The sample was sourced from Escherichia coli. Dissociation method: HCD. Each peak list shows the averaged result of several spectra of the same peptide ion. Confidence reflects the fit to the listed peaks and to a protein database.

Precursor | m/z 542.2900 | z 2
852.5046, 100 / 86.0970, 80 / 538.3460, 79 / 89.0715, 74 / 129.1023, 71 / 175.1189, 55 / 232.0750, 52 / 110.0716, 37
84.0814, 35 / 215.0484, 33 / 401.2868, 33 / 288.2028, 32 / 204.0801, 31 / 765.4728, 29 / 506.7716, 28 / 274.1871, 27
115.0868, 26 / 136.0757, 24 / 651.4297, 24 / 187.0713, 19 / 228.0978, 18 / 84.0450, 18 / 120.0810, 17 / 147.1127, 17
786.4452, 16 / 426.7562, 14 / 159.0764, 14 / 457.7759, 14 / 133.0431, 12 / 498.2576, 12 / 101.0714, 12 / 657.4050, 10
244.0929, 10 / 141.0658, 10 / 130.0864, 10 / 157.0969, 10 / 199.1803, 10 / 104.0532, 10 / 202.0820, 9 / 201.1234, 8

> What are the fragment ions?
- imm(L/I), 86.0970
- imm(H), 110.0716
- imm(C(cam)), 133.0431
- y1, 175.1189
- internal SN, 202.0820
- a2, 204.0801
- b2, 232.0750
- y2, 288.2028
- y3, 401.2868
- y7++, 426.7562
- y8-NH3++, 498.2576
- y8++, 506.7716
- y4, 538.3460
- y5, 651.4297
- y6, 765.4728
- y7, 852.5046

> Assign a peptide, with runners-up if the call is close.
AC[Carbamidomethyl]SNIHILR, 99%

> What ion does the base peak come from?
The peak at m/z 852.5046 comes from y7, that is, the last 7 residues (SNIHILR), charge 1+.

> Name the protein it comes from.
Diaminopimelate decarboxylase (lysA, P00861), residues 55 to 63.

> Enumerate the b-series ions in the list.
b2.